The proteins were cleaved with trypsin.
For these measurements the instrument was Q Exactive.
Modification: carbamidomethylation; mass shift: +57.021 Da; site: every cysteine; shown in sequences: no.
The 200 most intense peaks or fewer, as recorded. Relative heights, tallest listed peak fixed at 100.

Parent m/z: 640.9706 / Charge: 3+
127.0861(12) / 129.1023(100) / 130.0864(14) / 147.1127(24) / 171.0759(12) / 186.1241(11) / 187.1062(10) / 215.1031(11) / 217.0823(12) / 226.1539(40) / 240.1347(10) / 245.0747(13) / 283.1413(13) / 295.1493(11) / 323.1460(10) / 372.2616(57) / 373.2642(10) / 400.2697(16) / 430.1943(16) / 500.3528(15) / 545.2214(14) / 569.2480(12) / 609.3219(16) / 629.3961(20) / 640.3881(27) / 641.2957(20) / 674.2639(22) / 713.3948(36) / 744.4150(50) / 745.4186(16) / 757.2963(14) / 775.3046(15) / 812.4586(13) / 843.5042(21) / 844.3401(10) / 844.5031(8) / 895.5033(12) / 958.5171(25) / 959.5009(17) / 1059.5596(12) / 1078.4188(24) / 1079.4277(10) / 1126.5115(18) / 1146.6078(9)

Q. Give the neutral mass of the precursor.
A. 1919.890 Da, calculated as (m/z − 1.00728) × 3.

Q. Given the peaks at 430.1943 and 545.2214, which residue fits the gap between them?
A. The separation is 115.0271, consistent with aspartate (D) at residue mass 115.0269.

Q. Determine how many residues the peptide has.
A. Its length is 17 residues.

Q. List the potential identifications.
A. DGKEDETSTDVDEKPKK
How sure: secure, 99%
Runners-up: n/a

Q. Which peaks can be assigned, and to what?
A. 129.1023 y_1-H2O, 130.0864 y_1-NH3, 147.1127 y_1, 186.1241 GK internal, 187.1062 DV-CO internal, 215.1031 DV internal, 217.0823 TD internal, 226.1539 KP internal, 245.0747 ED internal, 283.1413 b_3-H2O, 372.2616 y_3, 373.2642 y_3+i, 430.1943 b_4, 500.3528 y_4, 545.2214 b_5, 629.3961 y_5, 674.2639 b_6, 744.4150 y_6, 745.4186 y_6+i, 757.2963 b_7-H2O, 775.3046 b_7, 843.5042 y_7, 844.3401 b_8-H2O, 844.5031 y_7+i, 958.5171 y_8, 1059.5596 y_9, 1078.4188 b_10, 1079.4277 b_10+i, 1146.6078 y_10
Probably mixed in: GAGHM[+15.9949]VPTDKPR, charge 2, m/z 641.32; its peaks: 323.1460 b_4, 400.2697 y_3, 569.2480 b_6, 713.3948 y_6, 812.4586 y_7, 959.5009 y_8